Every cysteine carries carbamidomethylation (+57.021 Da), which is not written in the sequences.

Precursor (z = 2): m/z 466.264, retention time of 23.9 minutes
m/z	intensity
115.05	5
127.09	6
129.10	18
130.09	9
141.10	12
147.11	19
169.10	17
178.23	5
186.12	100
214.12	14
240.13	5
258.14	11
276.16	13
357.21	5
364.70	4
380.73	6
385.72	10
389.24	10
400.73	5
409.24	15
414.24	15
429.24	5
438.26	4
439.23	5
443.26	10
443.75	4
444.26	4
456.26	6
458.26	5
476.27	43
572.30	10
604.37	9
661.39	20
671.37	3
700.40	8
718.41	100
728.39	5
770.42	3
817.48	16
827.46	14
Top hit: NVK(gg)SLEK
How sure: 0.99
Modified residues: a diglycine remnant of ubiquitin on K3
Chemical formula: C39H70N12O14
Calculated mass: 930.5134 Da
Bond coverage: 6 of 6
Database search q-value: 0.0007
Observed mass: 930.513 Da
Peak assignments:
- y1, 147.11
- y2, 276.16
- y3, 389.24
- y4, 476.27
- y5, 718.41
- y6, 817.48
- y6²⁺, 409.24
- b2, 214.12
- b3, 456.26
- y1-H2O, 129.10
- y1-NH3, 130.09
- y2-H2O, 258.14
- y4-H2O, 458.26
- y5-H2O, 700.40
- y6-NH3²⁺, 400.73
- b3-NH3, 439.23
- a2, 186.12
- int. K(gg)SL, 443.26
- int. K(gg)SLE, 572.30

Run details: Material from Homo sapiens was analysed. Sample details: strain: HEK293T; material: cells; genotype: mysterin RING finger and ATPase mutant (H4014N/K2426A/K2775A) overexpression; extract: K-ε-GG ubiquitin remnant peptide enrichment. The protease here was trypsin. For these measurements the instrument was Orbitrap Fusion Lumos and fragmentation was done by HCD.